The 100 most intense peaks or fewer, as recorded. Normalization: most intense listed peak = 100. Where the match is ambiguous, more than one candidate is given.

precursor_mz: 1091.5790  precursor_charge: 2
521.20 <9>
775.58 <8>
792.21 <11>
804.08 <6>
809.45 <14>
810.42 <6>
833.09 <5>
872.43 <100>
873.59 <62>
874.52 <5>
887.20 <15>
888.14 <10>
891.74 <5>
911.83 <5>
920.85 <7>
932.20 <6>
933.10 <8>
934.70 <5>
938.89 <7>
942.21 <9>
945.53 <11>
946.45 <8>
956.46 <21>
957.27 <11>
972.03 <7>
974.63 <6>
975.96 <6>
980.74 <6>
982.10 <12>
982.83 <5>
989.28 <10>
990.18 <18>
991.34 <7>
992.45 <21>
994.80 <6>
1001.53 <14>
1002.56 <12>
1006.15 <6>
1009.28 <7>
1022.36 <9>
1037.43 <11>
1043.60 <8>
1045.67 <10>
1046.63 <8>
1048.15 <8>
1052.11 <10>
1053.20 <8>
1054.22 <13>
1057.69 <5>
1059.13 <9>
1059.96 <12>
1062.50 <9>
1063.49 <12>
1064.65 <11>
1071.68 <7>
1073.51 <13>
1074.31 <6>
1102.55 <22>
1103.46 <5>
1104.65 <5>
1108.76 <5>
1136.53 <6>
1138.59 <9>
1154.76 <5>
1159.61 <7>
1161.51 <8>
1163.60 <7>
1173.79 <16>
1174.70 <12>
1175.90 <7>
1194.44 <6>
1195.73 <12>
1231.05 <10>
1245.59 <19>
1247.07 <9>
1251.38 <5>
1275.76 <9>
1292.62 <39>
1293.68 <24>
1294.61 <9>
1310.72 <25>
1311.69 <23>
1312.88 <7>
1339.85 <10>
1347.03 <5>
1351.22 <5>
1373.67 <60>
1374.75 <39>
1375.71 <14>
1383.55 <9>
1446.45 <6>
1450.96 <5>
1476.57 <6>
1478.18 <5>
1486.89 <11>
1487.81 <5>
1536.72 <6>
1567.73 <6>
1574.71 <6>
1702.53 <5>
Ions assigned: 775.58 y6, 809.45 b8, 810.42 b8 isotope, 872.43 y7, 873.59 y7 isotope, 992.45 b10-NH3, 1001.53 y8, 1002.56 y8 isotope, 1062.50 b11-H2O, 1063.49 b11-NH3, 1102.55 y9, 1103.46 y9 isotope, 1163.60 b12-H2O, 1292.62 b13-H2O, 1293.68 b13-H2O isotope, 1310.72 b13, 1311.69 b13 isotope, 1373.67 y12, 1374.75 y12 isotope, 1486.89 y13 or b15-H2O
Candidates, best first:
1) VATNPVNLEAATEPPINLYR: 99%
Precursor error: +0.2 ppm
Share of listed intensity explained: 43%
From protein: Ferredoxin--NADP reductase, chloroplastic (KP509_39G037900, A0A8T2Q0I3)
Position in protein: 74-93
Observed mass: 2181.143 Da
Stretches of unproven order: V1-L8, E9-A11, P15-R20

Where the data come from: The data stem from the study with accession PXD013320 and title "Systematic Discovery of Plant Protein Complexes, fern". The sample originates from Ceratopteris richardii. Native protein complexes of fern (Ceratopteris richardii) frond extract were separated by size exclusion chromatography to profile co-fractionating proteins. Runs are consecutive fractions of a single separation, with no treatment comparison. Conditions of this sample: run type: fraction series; material: frond extract; extract: native extract, size exclusion chromatography. Enzyme: trypsin. Data acquired on Orbitrap Fusion. Fragment m/z values are accurate only to about 0.5.